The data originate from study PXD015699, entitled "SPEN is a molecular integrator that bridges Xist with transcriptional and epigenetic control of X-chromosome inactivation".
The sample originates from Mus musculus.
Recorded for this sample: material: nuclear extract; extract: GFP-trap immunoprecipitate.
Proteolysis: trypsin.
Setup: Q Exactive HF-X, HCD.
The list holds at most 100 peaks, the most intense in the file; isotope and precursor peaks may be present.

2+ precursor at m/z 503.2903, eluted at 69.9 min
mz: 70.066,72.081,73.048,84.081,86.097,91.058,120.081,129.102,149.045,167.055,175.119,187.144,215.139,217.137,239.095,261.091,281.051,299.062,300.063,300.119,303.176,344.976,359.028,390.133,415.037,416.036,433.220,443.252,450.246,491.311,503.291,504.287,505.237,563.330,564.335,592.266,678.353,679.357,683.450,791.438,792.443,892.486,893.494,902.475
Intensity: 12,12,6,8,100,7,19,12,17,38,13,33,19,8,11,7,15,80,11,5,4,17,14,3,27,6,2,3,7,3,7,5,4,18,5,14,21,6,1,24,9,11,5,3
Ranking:
  LTLDLFQR (very strong, 99%)
Mods: none; Formula: C46H76N12O13; Monoisotopic mass: 1004.5655 Da; Precursor mass error: +0.6 ppm; Bond coverage: 7 of 7; Protein: Protein TANC1 (Tanc1, Q0VGY8); Location: 706-713; Order taken from the database: none
What each peak is:
86.10,immonium L/I
187.14,a2
791.44,y6
678.35,y5
215.14,b2
120.08,immonium F
563.33,y4
175.12,y1
892.49,y7
792.44,y6 isotope
450.25,y3
503.29,precursor^2
679.36,y5 isotope
893.49,y7 isotope
564.34,y4 isotope
303.18,y2
443.25,b4
433.22,y3-NH3